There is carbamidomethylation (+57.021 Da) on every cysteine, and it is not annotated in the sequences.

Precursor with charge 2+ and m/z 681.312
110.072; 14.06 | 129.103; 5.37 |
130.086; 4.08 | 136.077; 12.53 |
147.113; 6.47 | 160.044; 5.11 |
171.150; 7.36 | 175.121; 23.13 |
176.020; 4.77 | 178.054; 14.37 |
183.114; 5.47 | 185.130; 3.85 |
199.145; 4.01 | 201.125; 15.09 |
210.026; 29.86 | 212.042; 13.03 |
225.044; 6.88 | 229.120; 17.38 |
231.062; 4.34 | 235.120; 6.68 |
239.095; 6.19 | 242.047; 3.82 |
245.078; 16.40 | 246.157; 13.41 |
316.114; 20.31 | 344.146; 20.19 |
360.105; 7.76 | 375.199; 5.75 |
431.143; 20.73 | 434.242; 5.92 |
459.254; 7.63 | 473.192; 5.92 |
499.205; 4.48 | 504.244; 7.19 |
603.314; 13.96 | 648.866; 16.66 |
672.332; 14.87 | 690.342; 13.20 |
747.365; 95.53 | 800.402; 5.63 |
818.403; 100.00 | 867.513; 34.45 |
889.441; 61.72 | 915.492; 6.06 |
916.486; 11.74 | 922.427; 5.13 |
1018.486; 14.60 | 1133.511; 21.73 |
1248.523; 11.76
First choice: LDDEAAGSVEEAR (confidence 99%)
Formula: C54H88N16O25
Monoisotopic mass: 1360.6107 Da
Explained intensity: 68%
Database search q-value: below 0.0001
Protein match: Ribonucleoside-diphosphate reductase subunit beta (nrdB, Q9I4I2)
Species: Pseudomonas aeruginosa
Observed mass: 1360.609 Da
Residues whose order the peaks leave open: none
Fragment ions:
m/z 818.40: y8
m/z 747.37: y7
m/z 889.44: y9
m/z 175.12: y1
m/z 1133.51: y11
m/z 431.14: int(DDEA)
m/z 316.11: int(DEA)
m/z 344.15: b3
m/z 229.12: b2
m/z 245.08: int(DE)
m/z 201.13: a2
m/z 672.33: y6-H2O
m/z 1018.49: y10
m/z 603.31: y5
m/z 246.16: y2
m/z 690.34: y6
m/z 1248.52: y12
m/z 360.11: int(DDE)
m/z 504.24: y4
m/z 473.19: b4
m/z 375.20: y3
m/z 800.40: y8-H2O
m/z 231.06: int(DD)

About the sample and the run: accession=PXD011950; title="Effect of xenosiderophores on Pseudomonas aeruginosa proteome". The sample originates from Pseudomonas aeruginosa PAO1. Sample conditions: strain: PAO1; material: cell lysate; medium: iron-starvation medium. The proteins had been digested by trypsin. Measured on Q Exactive.